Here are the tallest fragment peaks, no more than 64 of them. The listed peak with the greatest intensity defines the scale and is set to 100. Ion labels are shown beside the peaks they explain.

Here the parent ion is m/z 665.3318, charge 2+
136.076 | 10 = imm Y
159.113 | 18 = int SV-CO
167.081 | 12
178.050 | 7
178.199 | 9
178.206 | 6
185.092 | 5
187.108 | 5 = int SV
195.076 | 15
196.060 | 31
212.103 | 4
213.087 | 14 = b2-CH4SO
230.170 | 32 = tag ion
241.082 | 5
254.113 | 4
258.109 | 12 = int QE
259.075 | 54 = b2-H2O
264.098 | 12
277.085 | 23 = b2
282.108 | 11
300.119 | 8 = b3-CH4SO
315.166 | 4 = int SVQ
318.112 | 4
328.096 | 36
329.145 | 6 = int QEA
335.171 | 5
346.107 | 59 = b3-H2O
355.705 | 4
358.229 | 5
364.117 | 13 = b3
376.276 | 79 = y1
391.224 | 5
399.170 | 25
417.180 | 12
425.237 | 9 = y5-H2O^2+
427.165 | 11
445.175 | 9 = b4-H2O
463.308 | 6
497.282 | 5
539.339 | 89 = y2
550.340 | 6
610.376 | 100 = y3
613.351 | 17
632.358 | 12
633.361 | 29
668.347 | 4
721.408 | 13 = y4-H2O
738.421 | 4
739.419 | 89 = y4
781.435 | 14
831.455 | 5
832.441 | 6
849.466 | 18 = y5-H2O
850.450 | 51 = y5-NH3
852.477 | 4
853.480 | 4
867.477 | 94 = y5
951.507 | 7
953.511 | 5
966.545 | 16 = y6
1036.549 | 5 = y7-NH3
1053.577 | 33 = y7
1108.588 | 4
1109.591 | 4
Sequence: EM[Oxidation]SVQEAYK[TMT6plex] (secure)
Mods: oxidation on M2 and a TMT 6/10/11-plex tag on K9
Calculated mass: 1328.6485 Da
Precursor error: +0.4 ppm
Matched intensity: 70%
Bonds covered: 7 of 8
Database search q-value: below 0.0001
Taxon: Mus musculus
Measured neutral mass: 1328.649 Da
Order not shown by the fragments: E1-M2

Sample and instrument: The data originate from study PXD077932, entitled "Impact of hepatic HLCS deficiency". The biological material was derived from Mus musculus. Conditions of this sample: run type: fraction series; material: liver; genotype: Hlcs floxed; time: 24 h fasted; tmt mix: eGFP-injected control and iCre-injected Hlcs liver knockout; fraction: 15. The sample was digested using trypsin. The mass spectrometer used was Orbitrap Fusion Lumos, with HCD as the fragmentation method.